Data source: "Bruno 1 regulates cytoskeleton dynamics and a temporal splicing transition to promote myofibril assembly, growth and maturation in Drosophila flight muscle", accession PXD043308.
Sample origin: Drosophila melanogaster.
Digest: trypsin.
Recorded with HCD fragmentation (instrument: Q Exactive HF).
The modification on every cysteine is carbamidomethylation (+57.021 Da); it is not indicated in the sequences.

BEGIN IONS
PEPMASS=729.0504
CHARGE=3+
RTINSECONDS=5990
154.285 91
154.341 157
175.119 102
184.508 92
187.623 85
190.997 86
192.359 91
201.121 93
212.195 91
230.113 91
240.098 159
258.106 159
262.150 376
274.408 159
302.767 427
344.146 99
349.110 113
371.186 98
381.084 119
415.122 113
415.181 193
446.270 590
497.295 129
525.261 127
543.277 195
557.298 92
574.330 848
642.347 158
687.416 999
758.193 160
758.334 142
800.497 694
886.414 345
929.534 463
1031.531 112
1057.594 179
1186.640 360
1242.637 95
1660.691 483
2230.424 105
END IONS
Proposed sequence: TAEQLVDEIEQELIQALSR - near certain
Mods: none
Molecular formula: C93H157N25O35
Calculated monoisotopic mass: 2184.1274 Da
Matched intensity: 66%
Bond coverage: 12 of 18
Residues the ladder does not order: T1-L5, D7-E8, A16-L17
Identified fragments: 175.119 y1+, 262.150 y2+, 446.270 y4+, 574.330 y5+, 687.416 y6+, 800.497 y7+, 929.534 y8+, 1057.594 y9+, 1186.640 y10+, 543.277 b5+, 642.347 b6+, 886.414 b8+, 557.298 y5-NH3+, 525.261 b5-H2O+, 201.121 int(LS), 230.113 int(EQ-CO), 240.098 int(EQ-H2O), 258.106 int(EQ), 344.146 int(VDE)